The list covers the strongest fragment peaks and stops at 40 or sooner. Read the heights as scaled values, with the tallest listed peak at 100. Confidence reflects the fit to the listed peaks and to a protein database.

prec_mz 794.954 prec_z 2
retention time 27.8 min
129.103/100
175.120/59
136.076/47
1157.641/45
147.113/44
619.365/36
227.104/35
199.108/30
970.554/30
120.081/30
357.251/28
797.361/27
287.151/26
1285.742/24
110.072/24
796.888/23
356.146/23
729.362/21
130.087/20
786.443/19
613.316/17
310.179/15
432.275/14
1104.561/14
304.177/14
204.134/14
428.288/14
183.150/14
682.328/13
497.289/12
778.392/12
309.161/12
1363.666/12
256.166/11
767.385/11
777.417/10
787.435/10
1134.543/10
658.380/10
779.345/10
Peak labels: 175.120 (y1 +R), 619.365 (y5), 1157.641 (y11), 1285.742 (y12 +K), 304.177 (b2 +FR), 432.275 (b3 +K), 970.554 (b9), 287.151 (b2-NH3), 786.443 (precursor-NH3++), 120.081 (imm(F))
Plausible peptides:
- FRKPVVAGDTLVMR (confidence 0.90)
Mods: none; Bonds covered: 4 of 13; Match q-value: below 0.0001; Precursor neutral mass: 1587.893 Da; Order taken from the database: F1-R2, P4-D9, T10-M13

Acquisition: Proteolytic enzyme: trypsin. The technique used to fragment the peptides was HCD.